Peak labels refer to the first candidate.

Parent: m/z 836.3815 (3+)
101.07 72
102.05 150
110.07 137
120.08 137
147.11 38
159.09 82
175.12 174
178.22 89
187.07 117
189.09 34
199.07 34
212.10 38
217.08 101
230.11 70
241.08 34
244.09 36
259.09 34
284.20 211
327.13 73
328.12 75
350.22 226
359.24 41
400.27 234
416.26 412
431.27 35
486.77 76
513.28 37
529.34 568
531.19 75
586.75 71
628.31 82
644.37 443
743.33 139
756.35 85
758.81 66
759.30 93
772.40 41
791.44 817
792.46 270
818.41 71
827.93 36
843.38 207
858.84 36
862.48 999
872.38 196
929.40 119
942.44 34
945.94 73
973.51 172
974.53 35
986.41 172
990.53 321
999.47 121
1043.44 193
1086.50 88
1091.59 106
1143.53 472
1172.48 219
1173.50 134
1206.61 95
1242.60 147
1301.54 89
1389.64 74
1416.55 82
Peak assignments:
y1: 175.12
y3: 359.24
y4: 416.26
y5: 529.34
y6: 644.37
y7: 791.44
y8: 862.48
y9: 990.53
y10: 1091.59
y11: 1206.61
b3: 350.22
b4: 513.28
b5: 628.31
b6: 743.33
b7: 872.38
b8: 929.40
b9: 986.41
b10: 1043.44
b11: 1172.48
b11 2+: 586.75
b12: 1301.54
b13: 1416.55
b14 2+: 759.30
b16 2+: 858.84
y9-NH3: 973.51
y9-H2O 2+: 486.77
internal EG: 187.07
internal DT-CO: 189.09
internal DT-H2O: 199.07
internal TQ-H2O: 212.10
internal DT: 217.08
internal TQ: 230.11
internal EE-H2O: 241.08
internal EGG: 244.09
internal EE: 259.09
internal HYDD: 531.19
imm. Q: 101.07
imm. E: 102.05
imm. H: 110.07
imm. F: 120.08
b11 isotope: 1173.50
Putative peptide: VIHYDDEGGGEEDTQAFDIGALR, firm
Mods: none | Elemental formula: C107H159N29O41 | Monoisotopic mass: 2506.1248 Da | Precursor error: -0.9 ppm | Cleavages seen: 19 of 22 | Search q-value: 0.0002 | Observed mass: 2506.123 Da | Cleavage: one end was not made by the enzyme

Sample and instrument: Data were collected with HCD fragmentation on Orbitrap Fusion ETD. Source: synthetic peptides.